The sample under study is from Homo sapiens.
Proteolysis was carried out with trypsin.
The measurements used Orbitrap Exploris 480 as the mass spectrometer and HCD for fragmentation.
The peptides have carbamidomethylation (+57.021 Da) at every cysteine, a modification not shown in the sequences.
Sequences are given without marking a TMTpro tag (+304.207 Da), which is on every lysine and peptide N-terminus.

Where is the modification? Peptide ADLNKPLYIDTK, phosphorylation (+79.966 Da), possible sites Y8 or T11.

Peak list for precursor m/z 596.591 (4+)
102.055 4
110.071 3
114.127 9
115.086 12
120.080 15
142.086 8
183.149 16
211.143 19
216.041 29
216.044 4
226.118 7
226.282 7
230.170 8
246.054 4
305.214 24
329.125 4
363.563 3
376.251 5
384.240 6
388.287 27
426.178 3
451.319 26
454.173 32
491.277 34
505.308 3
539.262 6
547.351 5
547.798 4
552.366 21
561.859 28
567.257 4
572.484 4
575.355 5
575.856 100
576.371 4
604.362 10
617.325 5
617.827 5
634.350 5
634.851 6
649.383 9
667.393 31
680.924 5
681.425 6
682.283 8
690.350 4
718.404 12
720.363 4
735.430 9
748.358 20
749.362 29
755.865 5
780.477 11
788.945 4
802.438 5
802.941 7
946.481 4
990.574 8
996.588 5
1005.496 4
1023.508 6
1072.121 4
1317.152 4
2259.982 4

Modified at Y8: ADLNKPLY(+79.97)IDTK. The fragment evidence, y2 at 552.366, y3 at 667.393 and y4 at 780.477, agrees with Y8 but not with T11.

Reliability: very high, 99%
Matched peaks:
451.319,y1
552.366,y2
667.393,y3
780.477,y4
1023.508,y5
617.325,y7²⁺
376.251,b1
491.277,b2
604.362,b3
718.404,b4
575.856,b5²⁺
680.924,b7²⁺
802.438,b8²⁺
649.383,y3-H2O
1005.496,y5-H2O
576.371,a3
454.173,internal PLY(+79.97)
567.257,internal PLY(+79.97)I
682.283,internal PLY(+79.97)ID
216.041,Imm-Y(ph)
305.214,tag ion
617.827,y7²⁺ iso1
681.425,b7²⁺ iso1
802.941,b8²⁺ iso1